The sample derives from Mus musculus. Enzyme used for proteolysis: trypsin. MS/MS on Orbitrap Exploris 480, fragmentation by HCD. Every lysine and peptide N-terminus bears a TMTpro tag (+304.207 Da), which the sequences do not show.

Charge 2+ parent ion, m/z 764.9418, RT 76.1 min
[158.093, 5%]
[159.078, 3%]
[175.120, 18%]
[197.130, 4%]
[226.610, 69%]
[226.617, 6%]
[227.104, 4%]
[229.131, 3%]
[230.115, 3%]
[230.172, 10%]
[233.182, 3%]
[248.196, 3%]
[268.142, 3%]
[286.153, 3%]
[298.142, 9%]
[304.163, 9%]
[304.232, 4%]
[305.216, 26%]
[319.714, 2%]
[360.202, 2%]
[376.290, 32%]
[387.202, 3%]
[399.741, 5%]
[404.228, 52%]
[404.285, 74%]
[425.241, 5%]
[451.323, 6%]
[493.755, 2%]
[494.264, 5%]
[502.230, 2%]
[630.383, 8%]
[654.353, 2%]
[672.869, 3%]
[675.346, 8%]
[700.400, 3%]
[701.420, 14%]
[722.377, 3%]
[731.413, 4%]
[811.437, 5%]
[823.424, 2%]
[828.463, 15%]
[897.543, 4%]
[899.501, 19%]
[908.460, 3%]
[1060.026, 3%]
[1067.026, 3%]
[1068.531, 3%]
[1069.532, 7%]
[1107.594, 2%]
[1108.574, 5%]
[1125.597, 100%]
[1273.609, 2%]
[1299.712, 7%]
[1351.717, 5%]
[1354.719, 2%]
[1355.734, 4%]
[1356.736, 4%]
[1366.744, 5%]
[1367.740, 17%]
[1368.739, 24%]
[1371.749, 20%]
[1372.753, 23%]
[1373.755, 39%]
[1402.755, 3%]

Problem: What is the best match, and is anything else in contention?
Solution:
* VPEAPVIDTQR: almost certain, 99%

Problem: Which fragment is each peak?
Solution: 158.093 y(1)-NH3, 175.120 y(1), 197.130 PV internal, 227.104 PE internal, 230.115 TQ internal, 286.153 y(2)-NH3, 298.142 PEA internal, 305.216 whole tag, 376.290 a(1), 387.202 y(3)-NH3, 404.228 y(3), 404.285 b(1), 425.241 PVID internal, 494.264 PEAPV internal, 502.230 y(4)-NH3, 630.383 b(3), 654.353 PVIDTQ internal, 701.420 b(4), 731.413 y(6), 811.437 y(7)-NH3, 828.463 y(7), 897.543 b(6), 899.501 y(8), 1107.594 y(10)-H2O, 1108.574 y(10)-NH3, 1125.597 y(10)